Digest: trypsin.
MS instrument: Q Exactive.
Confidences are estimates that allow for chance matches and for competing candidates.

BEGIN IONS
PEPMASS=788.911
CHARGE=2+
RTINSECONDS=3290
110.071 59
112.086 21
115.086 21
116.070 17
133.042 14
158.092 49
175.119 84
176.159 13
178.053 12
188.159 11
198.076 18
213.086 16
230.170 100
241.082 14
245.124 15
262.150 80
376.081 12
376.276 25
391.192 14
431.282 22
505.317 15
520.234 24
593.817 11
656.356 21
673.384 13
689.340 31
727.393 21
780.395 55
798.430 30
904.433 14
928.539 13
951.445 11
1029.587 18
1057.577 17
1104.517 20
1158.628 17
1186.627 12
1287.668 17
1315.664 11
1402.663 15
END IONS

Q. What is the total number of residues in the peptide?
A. Peptide length = 12 residues.

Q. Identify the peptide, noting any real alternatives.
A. [TMT6plex]-SRAEAALEEESR
Posterior probability: 99%

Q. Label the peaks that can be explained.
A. R-NH3 immonium 112.086; y1-NH3 158.092; y1 175.119; tag ion 230.170; y2-NH3 245.124; y2 262.150; y3 391.192; y4 520.234; b9++ 593.817; b4-NH3 656.356; b4 673.384; b5-NH3 727.393; precursor-NH3++ 780.395; b6-NH3 798.430; y8 904.433; b7 928.539; a8 1029.587; b8 1057.577; y10 1104.517; a9 1158.628; b9 1186.627; a10 1287.668; b10 1315.664